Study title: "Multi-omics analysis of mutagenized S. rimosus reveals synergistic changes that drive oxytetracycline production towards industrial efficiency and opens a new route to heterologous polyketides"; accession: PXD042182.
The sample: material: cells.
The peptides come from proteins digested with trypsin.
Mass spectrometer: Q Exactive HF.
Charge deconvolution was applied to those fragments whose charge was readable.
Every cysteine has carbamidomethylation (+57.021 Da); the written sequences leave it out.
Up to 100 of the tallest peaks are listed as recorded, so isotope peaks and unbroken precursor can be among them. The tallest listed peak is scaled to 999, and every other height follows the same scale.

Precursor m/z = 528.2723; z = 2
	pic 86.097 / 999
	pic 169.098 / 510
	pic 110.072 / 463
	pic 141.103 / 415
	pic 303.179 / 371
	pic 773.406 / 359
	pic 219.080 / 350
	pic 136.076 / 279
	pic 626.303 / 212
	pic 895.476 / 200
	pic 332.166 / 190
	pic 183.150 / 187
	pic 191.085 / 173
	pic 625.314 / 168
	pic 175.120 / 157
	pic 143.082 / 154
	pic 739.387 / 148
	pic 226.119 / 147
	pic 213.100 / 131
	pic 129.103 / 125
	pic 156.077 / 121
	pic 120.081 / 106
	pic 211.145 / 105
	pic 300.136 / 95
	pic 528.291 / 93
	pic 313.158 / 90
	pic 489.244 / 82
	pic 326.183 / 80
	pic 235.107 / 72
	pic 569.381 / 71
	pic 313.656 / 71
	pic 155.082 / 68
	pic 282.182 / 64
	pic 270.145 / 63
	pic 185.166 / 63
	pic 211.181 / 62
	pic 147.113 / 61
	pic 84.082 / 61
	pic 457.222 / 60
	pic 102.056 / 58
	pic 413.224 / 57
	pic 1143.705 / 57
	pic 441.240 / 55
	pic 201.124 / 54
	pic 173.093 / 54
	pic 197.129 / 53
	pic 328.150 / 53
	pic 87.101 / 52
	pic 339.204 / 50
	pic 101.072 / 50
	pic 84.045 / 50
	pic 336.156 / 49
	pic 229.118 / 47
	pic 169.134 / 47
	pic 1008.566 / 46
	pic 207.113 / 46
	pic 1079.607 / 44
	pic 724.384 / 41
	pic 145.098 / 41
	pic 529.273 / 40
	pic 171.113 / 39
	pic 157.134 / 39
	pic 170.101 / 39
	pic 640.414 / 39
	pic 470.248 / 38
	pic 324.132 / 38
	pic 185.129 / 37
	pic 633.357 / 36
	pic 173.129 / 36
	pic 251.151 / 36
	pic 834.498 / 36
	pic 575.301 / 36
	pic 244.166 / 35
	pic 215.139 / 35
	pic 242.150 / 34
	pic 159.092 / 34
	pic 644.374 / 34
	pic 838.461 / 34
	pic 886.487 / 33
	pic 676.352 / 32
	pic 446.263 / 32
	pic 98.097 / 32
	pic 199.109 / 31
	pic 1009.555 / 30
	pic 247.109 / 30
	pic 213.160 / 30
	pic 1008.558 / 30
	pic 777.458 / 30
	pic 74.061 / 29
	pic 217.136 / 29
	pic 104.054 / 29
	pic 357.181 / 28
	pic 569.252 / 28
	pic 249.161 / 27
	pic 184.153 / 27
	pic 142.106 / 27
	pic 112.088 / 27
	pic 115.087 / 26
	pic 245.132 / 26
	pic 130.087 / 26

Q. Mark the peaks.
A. y1+ +H = 156.077, y2+ +G = 213.100, y3+ +L = 326.183, y4+ +M = 457.222, y6+ +PA = 625.314, y6++ = 313.158, y7+ +V = 724.384, b2+ +SM = 219.080, b3+ +I = 332.166, b4-H2O+ = 413.224, a2+ = 191.085, internal PAM = 300.136, internal PAMLG = 470.248, imm(L/I) = 86.097, imm(M) = 104.054, imm(H) = 110.072, imm(L/I) M+1 = 87.101

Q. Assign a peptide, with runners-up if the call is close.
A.
1) SMIVPAMLGH | 99%

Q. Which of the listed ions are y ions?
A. y1, y2, y3, y4, y6 and y7.

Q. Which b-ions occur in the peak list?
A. b2 and b3.